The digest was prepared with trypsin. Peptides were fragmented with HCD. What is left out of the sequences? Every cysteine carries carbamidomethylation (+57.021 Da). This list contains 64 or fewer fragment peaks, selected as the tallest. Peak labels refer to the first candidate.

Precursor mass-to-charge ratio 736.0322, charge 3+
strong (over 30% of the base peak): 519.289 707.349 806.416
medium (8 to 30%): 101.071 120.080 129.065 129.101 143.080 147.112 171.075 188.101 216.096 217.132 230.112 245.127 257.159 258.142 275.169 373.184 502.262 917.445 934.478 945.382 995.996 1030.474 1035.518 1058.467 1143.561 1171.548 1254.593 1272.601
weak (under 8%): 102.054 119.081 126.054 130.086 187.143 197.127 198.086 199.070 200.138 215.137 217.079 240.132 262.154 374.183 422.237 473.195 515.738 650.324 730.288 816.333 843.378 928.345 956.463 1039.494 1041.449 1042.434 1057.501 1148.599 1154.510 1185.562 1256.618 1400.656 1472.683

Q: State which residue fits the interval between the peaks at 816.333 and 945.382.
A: The spacing comes out at 129.049. That corresponds to glutamate (E), residue mass 129.043.

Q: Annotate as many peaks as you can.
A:
519.289 y4
707.349 y6
806.416 y7
373.184 PFQ internal
1058.467 b9
188.101 a2
129.101 y1-H2O
216.096 b2
258.142 y2-NH3
275.169 y2
945.382 b8
1171.548 b10
230.112 TQ internal
257.159 y2-H2O
245.127 PF internal
101.071 Imm-Q
217.132 PF-CO internal
1035.518 y9
917.445 y8-NH3
1254.593 b11-H2O
1030.474 b18++
934.478 y8
502.262 y4-NH3
147.112 y1
120.080 Imm-F
1143.561 a10
995.996 y17++
1272.601 b11
102.054 Imm-E
422.237 y3
650.324 y5
215.137 LT internal
130.086 y1-NH3
199.070 b2-NH3
1041.449 b9-NH3
473.195 b8++
1400.656 b12
197.127 LT-H2O internal
816.333 b7
217.079 TD internal
187.143 LT-CO internal
1148.599 y10
198.086 b2-H2O

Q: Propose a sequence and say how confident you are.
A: NTDEEARELLTQVGMPFQK - 99%

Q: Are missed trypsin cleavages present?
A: 1, namely after R7.

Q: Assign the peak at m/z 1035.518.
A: For m/z 1035.518, the assignment is y9: the last 9 residues (TQVGMPFQK), charge 1+.

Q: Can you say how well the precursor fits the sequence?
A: Theoretical m/z 736.0318; mass error +0.5 ppm.

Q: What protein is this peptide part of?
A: Large ribosomal subunit protein uL5 (rplE, P12877), residues 161 to 179.